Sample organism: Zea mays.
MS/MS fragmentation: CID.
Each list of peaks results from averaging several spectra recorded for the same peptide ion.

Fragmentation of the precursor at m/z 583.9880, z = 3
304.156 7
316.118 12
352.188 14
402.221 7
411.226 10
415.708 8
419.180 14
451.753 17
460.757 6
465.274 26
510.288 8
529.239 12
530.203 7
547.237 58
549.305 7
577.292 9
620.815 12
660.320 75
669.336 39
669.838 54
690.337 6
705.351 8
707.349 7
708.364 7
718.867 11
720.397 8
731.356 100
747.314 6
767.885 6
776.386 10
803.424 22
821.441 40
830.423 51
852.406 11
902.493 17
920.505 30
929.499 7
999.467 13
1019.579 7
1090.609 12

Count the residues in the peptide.
Peptide length = 16 residues.

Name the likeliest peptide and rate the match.
ITHIPTGTVVAIQDER
ID confidence: 99%

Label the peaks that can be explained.
304.156 (y2+) | 352.188 (b3+) | 402.221 (b8-H2O++) | 411.226 (b8++) | 415.708 (y7++) | 419.180 (y3+) | 451.753 (b9-H2O++) | 460.757 (b9++) | 465.274 (b4+) | 510.288 (b10++) | 530.203 (y4-NH3+) | 547.237 (y4+) | 660.320 (y5+) | 720.397 (b7+) | 731.356 (y6+) | 803.424 (b8-H2O+) | 821.441 (b8+) | 830.423 (y7+) | 902.493 (b9-H2O+) | 920.505 (b9+) | 929.499 (y8+) | 1019.579 (b10+) | 1090.609 (b11+)